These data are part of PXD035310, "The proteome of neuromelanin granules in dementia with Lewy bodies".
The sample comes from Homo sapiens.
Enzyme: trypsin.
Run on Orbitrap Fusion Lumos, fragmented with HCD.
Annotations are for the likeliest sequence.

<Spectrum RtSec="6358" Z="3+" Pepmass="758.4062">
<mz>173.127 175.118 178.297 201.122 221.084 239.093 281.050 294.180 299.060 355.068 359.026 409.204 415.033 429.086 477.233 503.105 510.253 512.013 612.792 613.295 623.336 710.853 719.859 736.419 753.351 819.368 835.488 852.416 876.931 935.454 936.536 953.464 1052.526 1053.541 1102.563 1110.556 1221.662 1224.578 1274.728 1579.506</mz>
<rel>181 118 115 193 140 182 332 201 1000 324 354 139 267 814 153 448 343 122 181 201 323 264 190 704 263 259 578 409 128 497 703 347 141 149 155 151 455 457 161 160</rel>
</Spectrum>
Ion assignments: 294.180 y2, 409.204 y3, 510.253 y4, 623.336 y5, 736.419 y6, 835.488 y7, 936.536 y8, 1221.662 y11, 753.351 b7, 852.416 b8, 953.464 b9, 477.233 b9 2+, 1052.526 b10, 1224.578 b12, 612.792 b12 2+, 719.859 b14 2+, 935.454 b9-H2O, 710.853 b14-H2O 2+, 173.127 internal VT-CO, 201.122 internal VT, 613.295 b12 2+ isotope
Likeliest peptide: SSAQHLEVTVGDLTVIITDFK, probability 99%
Mods: none
Formula: C101H165N25O34
Mass error: +0.7 ppm
Share of listed intensity explained: 56%
Bonds covered: 12 of 20
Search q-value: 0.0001
Observed mass: 2272.197 Da